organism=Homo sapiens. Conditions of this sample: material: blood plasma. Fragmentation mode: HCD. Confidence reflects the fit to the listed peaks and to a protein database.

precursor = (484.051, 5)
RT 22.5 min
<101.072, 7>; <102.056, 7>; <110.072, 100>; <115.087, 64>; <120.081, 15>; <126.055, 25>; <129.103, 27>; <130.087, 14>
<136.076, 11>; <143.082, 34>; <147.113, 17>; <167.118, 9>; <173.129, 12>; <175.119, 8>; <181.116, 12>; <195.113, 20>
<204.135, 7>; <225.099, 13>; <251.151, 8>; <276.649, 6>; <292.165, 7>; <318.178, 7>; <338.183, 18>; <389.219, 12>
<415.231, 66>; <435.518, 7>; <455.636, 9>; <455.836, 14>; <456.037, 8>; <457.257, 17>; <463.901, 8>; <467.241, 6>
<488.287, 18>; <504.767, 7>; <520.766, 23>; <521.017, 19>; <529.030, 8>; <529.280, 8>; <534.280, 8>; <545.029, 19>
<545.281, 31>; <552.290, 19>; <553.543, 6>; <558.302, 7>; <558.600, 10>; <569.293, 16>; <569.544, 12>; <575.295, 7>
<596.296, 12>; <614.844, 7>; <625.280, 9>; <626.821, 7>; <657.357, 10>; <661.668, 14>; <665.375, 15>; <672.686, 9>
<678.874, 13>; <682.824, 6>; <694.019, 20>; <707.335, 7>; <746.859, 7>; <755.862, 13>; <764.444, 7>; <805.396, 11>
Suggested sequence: AAPPPPVLM(ox)HHGESSQVLHPGNK
Match probability: 99%
PTMs: oxidation on M9
Bonds covered: 13 of 22
Source protein: Alpha-1B-glycoprotein (A1BG, P04217)
Protein positions: 205-227
Taxon: Homo sapiens
Order not shown by the fragments: P6-V7, M9-H10, G12-Q16, G21-N22
Annotation:
147.113: y1 +K
318.178: y3 +GN
415.231: y4 +P
552.290: y5 +H
276.649: y5^2
665.375: y6 +L
764.444: y7 +V
626.821: y12^2
463.901: y13^3 +H
558.600: y15^3 +M(ox)H
596.296: y16^3 +L
661.668: y18^3 +PV
694.019: y19^3 +P
455.636: y21^5 +PP
143.082: b2 +AA
129.103: y1-H2O
130.087: y1-NH3
115.087: a2
167.118: int PP-CO
195.113: int PP
251.151: int LH
292.165: int PPP
389.219: int PPPP
488.287: int PPPPV
101.072: Q immonium
102.056: E immonium
110.072: H immonium
455.836: y21^5 isotope
456.037: y21^5 2nd isotope